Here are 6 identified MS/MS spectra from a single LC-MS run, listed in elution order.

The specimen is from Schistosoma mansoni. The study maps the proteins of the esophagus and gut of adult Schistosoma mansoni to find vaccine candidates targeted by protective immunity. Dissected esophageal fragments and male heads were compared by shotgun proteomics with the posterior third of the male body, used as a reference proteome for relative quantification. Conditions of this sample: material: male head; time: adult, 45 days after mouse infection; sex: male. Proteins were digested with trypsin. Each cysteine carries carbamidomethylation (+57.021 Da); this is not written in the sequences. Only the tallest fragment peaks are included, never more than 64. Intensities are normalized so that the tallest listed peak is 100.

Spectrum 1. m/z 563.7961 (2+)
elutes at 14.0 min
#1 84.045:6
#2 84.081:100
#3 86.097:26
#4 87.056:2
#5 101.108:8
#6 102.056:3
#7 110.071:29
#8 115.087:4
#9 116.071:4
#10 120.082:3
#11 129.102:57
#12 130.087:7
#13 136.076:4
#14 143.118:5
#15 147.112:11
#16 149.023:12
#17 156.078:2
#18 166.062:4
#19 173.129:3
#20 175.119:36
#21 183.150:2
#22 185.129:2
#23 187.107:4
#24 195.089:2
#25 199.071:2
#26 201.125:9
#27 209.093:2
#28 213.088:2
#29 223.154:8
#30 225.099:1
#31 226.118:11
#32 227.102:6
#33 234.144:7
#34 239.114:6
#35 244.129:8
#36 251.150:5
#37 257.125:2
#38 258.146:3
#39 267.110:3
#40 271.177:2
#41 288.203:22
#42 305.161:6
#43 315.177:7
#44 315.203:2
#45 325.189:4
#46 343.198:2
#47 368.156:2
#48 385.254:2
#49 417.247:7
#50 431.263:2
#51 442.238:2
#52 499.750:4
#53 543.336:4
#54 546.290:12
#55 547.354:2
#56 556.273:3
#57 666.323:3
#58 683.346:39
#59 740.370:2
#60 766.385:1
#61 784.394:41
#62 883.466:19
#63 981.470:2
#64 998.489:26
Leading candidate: KDVTHEELR
Conf.: confident
Competing matches: none found
PTMs: none; Intensity explained: 71%; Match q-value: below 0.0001; Source protein: Putative heterogeneous nuclear ribonucleoprotein (A0A3Q0KG14); Residues the ladder does not order: none
Annotation: imm(K-NH3) 84.081, y6 784.394, y5 683.346, y1 175.119, imm(H) 110.071, imm(L/I) 86.097, y8 998.489, y2 288.203, y7 883.466, y4 546.290, b2-H2O 226.118, internal VT 201.125, b2 244.129, a1 101.108, y3 417.247, imm(E-H2O) 84.045, b2-NH3 227.102, internal TH 239.114, y8 2+ 499.750, b3-H2O 325.189, internal HE 267.110, imm(E) 102.056, y5-NH3 666.323, internal VT-CO 173.129, internal THE 368.156, y8-NH3 981.470, b3 343.198, y2-NH3 271.177, y7 2+ 442.238, a3 315.203, y6-H2O 766.385

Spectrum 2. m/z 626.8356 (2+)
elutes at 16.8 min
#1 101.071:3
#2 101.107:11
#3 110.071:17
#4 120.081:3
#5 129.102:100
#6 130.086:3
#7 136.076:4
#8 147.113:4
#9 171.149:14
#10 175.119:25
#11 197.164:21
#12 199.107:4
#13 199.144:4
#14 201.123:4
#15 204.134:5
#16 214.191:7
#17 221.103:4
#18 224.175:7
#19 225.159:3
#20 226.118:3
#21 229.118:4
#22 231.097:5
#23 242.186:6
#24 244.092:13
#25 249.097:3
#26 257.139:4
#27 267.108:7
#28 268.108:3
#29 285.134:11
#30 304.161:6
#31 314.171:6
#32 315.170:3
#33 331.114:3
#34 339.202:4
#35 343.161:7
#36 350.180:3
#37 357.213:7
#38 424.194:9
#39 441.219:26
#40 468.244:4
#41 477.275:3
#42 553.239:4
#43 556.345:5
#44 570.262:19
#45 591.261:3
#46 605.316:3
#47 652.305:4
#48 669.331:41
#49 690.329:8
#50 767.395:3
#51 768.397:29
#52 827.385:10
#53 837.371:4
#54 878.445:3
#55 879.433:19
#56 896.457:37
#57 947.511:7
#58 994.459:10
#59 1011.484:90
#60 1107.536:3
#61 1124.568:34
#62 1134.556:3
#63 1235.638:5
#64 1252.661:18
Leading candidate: KIDQVVEHER
Conf.: confident
Competing matches: none found
PTMs: none; Intensity explained: 67%; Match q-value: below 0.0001; Source protein: Protein sleepless (G4LZC5); Residues the ladder does not order: none
Annotation: y8 1011.484, y5 669.331, y7 896.457, y9 1124.568, y6 768.397, y3 441.219, y1 175.119, y4 570.262, y7-NH3 879.433, precursor 1252.661, imm(H) 110.071, internal VV-CO 171.149, internal DQ 244.092, a1 101.107, y8-NH3 994.459, y3-NH3 424.194, a2 214.191, b3 357.213, internal EH 267.108, internal DQV 343.161, b2-H2O 224.175, y2 304.161, b2 242.186, internal VV 199.144, b4-NH3 468.244, internal ID 229.118, y5-NH3 652.305, b3-H2O 339.202, internal ID-CO 201.123, y4-NH3 553.239, y7-H2O 878.445, imm(Q) 101.071, b2-NH3 225.159, internal EH-H2O 249.097, y9-NH3 1107.536

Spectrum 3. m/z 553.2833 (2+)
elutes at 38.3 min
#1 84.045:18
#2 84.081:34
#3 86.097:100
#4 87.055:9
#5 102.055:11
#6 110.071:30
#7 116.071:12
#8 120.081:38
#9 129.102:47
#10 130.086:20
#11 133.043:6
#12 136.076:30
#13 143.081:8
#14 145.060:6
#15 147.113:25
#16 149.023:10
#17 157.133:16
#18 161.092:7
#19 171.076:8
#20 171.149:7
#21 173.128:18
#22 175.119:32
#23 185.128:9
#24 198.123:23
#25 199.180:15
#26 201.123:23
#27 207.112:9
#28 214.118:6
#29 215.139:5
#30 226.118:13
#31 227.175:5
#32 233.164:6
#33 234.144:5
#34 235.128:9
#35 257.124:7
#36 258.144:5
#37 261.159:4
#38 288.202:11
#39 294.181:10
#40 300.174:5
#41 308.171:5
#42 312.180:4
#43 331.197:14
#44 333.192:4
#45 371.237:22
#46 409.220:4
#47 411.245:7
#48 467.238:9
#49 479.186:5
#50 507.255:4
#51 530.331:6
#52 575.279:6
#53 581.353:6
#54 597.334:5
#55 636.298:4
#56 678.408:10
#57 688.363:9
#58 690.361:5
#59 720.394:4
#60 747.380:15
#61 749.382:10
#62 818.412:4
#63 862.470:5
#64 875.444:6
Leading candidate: LLCSVSDPSK
Conf.: fairly confident
Competing matches: none found
PTMs: only the fixed ones; Intensity explained: 32%; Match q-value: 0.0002; Source protein: Polysacc_synt_4 domain-containing protein (A0A5K4FE28); Residues the ladder does not order: C3-D7
Annotation: imm(L/I) 86.097, y1-H2O 129.102, imm(K-NH3) 84.081, y1 147.113, y1-NH3 130.086, a2 199.180, y3 331.197, imm(C(cam)) 133.043, b2 227.175, y2 234.144
Likely co-fragmented peptide: GSSGAGCLELR, charge 2, m/z 553.77; its peaks: b2 145.060, y1 175.119, y2 288.202, y4 530.331, y5 690.361, y6 747.380, y8 875.444

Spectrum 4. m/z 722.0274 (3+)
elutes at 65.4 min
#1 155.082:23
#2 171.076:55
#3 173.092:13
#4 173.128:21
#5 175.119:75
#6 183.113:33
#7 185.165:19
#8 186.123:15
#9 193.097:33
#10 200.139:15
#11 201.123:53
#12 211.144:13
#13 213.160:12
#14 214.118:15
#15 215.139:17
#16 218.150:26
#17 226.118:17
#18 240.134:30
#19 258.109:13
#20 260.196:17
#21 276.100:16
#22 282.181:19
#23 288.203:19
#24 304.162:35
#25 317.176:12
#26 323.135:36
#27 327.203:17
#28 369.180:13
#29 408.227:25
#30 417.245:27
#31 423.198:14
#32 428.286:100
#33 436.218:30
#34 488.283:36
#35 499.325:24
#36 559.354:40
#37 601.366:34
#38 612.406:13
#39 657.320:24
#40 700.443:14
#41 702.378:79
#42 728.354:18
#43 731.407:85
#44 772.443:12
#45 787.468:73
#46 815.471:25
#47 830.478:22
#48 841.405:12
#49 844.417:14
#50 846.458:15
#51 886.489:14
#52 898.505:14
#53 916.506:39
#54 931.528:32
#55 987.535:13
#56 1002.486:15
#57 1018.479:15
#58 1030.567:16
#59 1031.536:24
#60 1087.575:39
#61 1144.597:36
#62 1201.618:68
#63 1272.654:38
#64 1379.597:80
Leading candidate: EKELEM(ox)QTKDEEVAEVLK
Conf.: fairly confident
Competing matches: none found
PTMs: oxidation on M6; Intensity explained: 13%; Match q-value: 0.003; Residues the ladder does not order: E1-K9, E12-V13, A14-V16, L17-K18
Annotation: y7 787.468, y5 559.354, y8 916.506, b2-H2O 240.134, y9 1031.536, y2 260.196, y8-H2O 898.505, b3-H2O 369.180

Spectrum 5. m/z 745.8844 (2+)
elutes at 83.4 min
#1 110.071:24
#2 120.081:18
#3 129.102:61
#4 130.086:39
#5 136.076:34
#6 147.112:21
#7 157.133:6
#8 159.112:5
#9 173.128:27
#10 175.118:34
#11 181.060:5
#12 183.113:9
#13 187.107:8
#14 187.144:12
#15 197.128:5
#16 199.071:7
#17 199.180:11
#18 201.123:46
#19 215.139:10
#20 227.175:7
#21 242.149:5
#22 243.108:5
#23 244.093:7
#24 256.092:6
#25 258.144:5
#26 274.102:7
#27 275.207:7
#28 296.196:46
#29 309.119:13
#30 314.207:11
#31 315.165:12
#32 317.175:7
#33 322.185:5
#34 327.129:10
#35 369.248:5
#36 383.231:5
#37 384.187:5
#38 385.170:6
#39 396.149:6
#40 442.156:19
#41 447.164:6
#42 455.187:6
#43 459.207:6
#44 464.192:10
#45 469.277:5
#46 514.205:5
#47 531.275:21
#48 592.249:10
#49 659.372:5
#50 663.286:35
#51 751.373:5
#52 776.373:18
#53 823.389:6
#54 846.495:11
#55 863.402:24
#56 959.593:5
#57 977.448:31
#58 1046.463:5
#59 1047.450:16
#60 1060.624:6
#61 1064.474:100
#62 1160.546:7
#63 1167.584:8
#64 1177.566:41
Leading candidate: ISIISNSIAQCER
Conf.: confident
Competing matches: none found
PTMs: only the fixed ones; Intensity explained: 52%; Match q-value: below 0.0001; Source protein: Leucine-rich repeat-containing protein 57 (A0A3Q0KPM4); Residues the ladder does not order: I1-S2, C11-E12
Annotation: y9 1064.474, b3-H2O 296.196, b2 201.123, y10 1177.566, y5 663.286, y1 175.118, y8 977.448, a2 173.128, y7 863.402, y6 776.373, y9-NH3 1047.450, internal ISN 315.165, internal II-CO 199.180, b3 314.207, y4 592.249, y3 464.192, b2-H2O 183.113, internal II 227.175, y10-NH3 1160.546, y3-NH3 447.164, y9-H2O 1046.463

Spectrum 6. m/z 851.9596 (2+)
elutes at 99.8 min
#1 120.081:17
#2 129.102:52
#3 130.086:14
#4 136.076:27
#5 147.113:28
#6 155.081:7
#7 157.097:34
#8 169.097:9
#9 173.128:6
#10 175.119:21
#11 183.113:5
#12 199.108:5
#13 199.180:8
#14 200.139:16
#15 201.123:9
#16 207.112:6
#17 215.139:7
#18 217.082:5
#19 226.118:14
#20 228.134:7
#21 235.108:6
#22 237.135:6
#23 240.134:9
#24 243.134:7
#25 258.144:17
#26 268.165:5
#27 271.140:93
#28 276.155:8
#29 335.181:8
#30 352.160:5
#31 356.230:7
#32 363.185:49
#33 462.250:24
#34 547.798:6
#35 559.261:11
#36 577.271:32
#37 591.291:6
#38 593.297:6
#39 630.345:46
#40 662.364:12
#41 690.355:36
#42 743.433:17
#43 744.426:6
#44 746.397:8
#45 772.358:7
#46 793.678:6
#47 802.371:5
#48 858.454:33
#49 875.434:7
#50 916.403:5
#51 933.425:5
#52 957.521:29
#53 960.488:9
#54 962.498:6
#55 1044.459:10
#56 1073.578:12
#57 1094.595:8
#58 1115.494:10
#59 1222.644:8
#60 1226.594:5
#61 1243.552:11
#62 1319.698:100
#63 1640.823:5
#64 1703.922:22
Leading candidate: GVNLPGAHVDLPAVSEK
Conf.: confident
Competing matches: none found
PTMs: none; Intensity explained: 69%; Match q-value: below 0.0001; Source protein: Pyruvate kinase (A0A3Q0KH21); Residues the ladder does not order: G1-V2, G6-A7, P12-A13
Annotation: y13 1319.698, b3 271.140, a2 129.102, y3 363.185, y6 630.345, b2 157.097, y8 858.454, internal PGAHVD 577.271, y9 957.521, y1 147.113, y4 462.250, y2-H2O 258.144, y7 743.433, internal NL-CO 200.139, y1-NH3 130.086, internal PGA 226.118, b14-NH3 2+ 662.364, b11 1073.578, b10 960.488, internal PA 169.097, y10 1094.595, b8 746.397, y12 1222.644, y2 276.155, internal PG 155.081, internal NL 228.134, internal HV 237.135, y10 2+ 547.798, internal HVD 352.160, internal LPG 268.165, internal SE 217.082